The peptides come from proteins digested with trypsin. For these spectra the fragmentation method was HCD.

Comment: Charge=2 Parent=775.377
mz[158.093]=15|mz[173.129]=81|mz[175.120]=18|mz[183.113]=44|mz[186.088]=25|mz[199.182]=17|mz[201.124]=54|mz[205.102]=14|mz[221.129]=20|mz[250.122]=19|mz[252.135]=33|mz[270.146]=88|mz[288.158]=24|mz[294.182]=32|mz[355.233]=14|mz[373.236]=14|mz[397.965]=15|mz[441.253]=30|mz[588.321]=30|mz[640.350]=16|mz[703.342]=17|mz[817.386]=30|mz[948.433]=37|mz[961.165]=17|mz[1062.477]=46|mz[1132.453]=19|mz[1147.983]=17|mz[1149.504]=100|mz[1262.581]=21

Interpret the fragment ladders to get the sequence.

Precursor: m/z 775.377; charge: 2+; neutral mass: 1548.739 Da.

y-ion series, C-terminus onward, starting at 19.018 (water plus a proton):
y2 294.182: +275.164 = maybe F + K; order not shown
y3 441.253: +147.071 = F
y4 588.321: +147.068 = F
y5 703.342: +115.021 = D
y6 817.386: +114.044 = N
y7 948.433: +131.047 = M
y8 1062.477: +114.044 = N
y9 1149.504: +87.027 = S
y10 1262.581: +113.077 = L/I
What remains between the final y ion and the whole peptide (MH+)? 287.17 = a gap of unknown composition

b-ion series, N-terminus onward, starting at 1.007 (a proton):
b2 201.124: +200.117 = maybe L/I + S, or T + V; order not shown
b3 288.158: +87.034 = S

These singly charged ions give only part of the sequence: {200.117}SLSNMNDFF{275.164}. Read L as L or I.

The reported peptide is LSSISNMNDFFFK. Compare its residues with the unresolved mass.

- LS: calculated 200.116, observed 200.117
- FK: calculated 275.163, observed 275.164
The whole peptide comes to 1548.728 Da, against 1548.739 measured.

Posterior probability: 0.99
Peak labels:
173.129,a2
183.113,b2-H2O
201.124,b2
270.146,b3-H2O
288.158,b3
294.182,y2
441.253,y3
588.321,y4
703.342,y5
817.386,y6
948.433,y7
1062.477,y8
1149.504,y9
1262.581,y10